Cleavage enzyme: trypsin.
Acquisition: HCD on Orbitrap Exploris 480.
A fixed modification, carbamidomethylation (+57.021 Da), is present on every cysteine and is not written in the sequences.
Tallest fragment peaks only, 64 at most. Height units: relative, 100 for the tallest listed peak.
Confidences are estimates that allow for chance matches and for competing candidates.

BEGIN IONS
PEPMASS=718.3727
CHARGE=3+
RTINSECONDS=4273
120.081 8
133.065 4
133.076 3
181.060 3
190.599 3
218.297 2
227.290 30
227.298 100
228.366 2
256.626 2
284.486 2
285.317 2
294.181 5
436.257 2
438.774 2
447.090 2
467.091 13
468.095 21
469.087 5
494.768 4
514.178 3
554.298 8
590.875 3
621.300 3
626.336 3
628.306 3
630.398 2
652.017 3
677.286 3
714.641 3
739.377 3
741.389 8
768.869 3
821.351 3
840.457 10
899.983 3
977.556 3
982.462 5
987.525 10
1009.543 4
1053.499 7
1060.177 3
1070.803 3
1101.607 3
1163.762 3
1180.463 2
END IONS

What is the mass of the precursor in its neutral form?
The calculation (m/z − 1.00728) × 3 returns 2152.096 Da.

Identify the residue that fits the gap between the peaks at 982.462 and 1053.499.
A difference of 71.037 is observed; it matches alanine (A), residue mass 71.037.

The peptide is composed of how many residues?
It has 18 residues.

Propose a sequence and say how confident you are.
ERNDLIVFLADQNAPYFK (prob. 99%)

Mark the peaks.
y(2) 294.181
y(4) 554.298
y(6) 739.377
y(8) 982.462
y(9) 1053.499
b(5) 628.306
b(6) 741.389
b(7) 840.457
b(8) 987.525
F immonium 120.081

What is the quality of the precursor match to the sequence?
The m/z should be 718.3724 in theory, so the error is +0.4 ppm.

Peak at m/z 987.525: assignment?
What appears at m/z 987.525 is b(8), namely the first 8 residues (ERNDLIVF), charge 1+.